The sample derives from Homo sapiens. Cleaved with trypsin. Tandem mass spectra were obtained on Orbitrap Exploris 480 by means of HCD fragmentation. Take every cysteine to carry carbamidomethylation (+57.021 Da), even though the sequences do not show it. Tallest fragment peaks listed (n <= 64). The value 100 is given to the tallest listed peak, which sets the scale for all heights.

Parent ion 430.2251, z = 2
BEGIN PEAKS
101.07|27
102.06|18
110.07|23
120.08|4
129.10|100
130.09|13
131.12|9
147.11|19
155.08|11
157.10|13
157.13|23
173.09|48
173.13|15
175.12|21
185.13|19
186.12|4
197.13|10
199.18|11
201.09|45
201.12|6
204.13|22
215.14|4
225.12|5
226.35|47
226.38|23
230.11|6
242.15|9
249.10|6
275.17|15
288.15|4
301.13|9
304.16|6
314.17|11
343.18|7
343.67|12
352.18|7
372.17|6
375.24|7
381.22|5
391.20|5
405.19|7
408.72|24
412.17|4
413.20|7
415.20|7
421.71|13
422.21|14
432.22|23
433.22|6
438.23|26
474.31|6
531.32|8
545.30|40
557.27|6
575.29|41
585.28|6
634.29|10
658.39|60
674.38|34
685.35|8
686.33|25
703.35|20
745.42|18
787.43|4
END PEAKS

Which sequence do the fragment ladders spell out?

The 2+ precursor at m/z 430.2251 corresponds to a neutral mass of 858.436 Da.

y ladder as read from the C-terminus, with water plus a proton (19.018) as the base:
y1 147.11: +128.09 = K
y2 204.13: +57.02 = G
y3 275.17: +71.04 = A
y4 438.23: +163.06 = Y
y5 575.29: +137.06 = H
y6 703.35: +128.06 = Q
Spacing between the final y ion and MH+: 156.09 = a gap, perhaps R, or G + V

b ladder (N-terminus first), start = proton (1.007):
b? 157.10: +156.09 = a gap, perhaps R, or G + V
b? 422.21: +265.11 = a gap, perhaps H + Q
b? 585.28: +163.07 = Y
Last b -> MH+ - H2O (whole peptide): 256.15 = a gap, perhaps K + Q

Sequence with mass gaps: {156.09}QHYAGK.

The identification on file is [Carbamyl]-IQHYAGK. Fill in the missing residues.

[Carbamyl]-I weighs 156.090, for the gap of 156.09.
Whole peptide: calculated 858.435 Da, measured 858.436.

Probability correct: 90%
Assignments: 129.10 a(1); 575.29 y(5); 101.07 imm(Q); 438.23 y(4); 686.33 y(6)-NH3; 110.07 imm(H); 204.13 y(2); 703.35 y(6); 147.11 y(1); 275.17 y(3); 422.21 b(3); 130.09 y(1)-NH3; 157.10 b(1); 421.71 precursor-NH3++; 343.67 y(6)-NH3++; 352.18 y(6)++; 405.19 b(3)-NH3; 585.28 b(4); 372.17 internal-HYA; 288.15 y(5)++; 186.12 y(2)-H2O